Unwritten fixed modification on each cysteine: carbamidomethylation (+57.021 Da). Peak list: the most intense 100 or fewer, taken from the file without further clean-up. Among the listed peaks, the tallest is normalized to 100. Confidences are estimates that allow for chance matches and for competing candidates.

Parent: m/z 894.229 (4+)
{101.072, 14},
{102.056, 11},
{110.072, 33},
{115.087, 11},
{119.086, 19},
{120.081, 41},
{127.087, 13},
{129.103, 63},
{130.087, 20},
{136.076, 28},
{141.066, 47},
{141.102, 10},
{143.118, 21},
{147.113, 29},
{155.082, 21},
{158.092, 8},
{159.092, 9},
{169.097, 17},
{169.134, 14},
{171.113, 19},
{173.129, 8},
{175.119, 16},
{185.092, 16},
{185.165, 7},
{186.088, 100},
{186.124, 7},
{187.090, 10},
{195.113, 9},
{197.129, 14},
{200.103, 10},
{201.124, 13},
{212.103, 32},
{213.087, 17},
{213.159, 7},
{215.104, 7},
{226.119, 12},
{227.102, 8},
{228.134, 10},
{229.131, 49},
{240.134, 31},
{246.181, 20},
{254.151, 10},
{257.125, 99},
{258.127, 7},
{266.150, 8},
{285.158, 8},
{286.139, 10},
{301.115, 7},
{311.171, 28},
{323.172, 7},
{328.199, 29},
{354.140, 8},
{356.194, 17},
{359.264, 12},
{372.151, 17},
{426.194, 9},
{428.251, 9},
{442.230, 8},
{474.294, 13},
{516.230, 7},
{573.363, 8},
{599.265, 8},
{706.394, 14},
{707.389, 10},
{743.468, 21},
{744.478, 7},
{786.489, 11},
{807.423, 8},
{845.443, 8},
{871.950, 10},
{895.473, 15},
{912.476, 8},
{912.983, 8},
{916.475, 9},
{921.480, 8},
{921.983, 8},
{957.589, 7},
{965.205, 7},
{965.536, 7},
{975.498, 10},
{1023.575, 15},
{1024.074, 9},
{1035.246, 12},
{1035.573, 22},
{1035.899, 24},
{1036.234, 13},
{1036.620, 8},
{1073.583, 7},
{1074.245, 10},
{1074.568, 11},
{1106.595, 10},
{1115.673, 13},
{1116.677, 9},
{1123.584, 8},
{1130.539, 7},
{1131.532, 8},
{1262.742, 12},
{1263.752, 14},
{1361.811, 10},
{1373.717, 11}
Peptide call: GGAAVDPDSGLEHSAHVLEKGGKVFSATLGLVDIVK
Match probability: 0.90
Modified residues: none | Molecular formula: C158H257N43O51 | Calculated mass: 3572.8839 Da | Matched intensity: 50% | Bonds covered: 14 of 35 | Species: Homo sapiens | Measured neutral mass: 3572.887 Da | Residues whose order the peaks leave open: G1-A3, P7-K23, S26-A27, T28-L29, G30-L31
Peaks accounted for: 102.056 is immonium E | 110.072 is immonium H | 120.081 is immonium F | 129.103 is y1-H2O | 130.087 is y1-NH3 | 147.113 is y1 | 158.092 is a3 | 186.088 is b3 | 187.090 is b3 13C | 200.103 is GAA internal | 229.131 is a4 | 246.181 is y2 | 257.125 is b4 | 258.127 is b4 13C | 286.139 is AVD internal | 328.199 is a5 | 354.140 is EHS internal | 356.194 is b5 | 359.264 is y3 | 428.251 is LEKG internal | 474.294 is y4 | 573.363 is y5 | 599.265 is PDSGLE internal | 743.468 is y7 | 744.478 is y7 13C | 957.589 is y9 | 1035.246 is y30+++ | 1035.573 is y30+++ 13C | 1035.899 is y30+++ 13C2 | 1036.234 is y30+++ 13C3 | 1073.583 is y31+++ | 1106.595 is y32+++ | 1115.673 is y11 | 1116.677 is y11 13C | 1262.742 is y12 | 1263.752 is y12 13C | 1361.811 is y13

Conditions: The analysed material came from Homo sapiens. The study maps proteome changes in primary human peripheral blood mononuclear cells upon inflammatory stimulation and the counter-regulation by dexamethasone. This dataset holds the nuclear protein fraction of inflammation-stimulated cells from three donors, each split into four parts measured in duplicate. Conditions of this sample: material: peripheral blood mononuclear cells; treatment: inflammatory stimulation; extract: nuclear proteins; method: Q Exactive LC-MS/MS. Protease: trypsin. How were the ions fragmented? By HCD.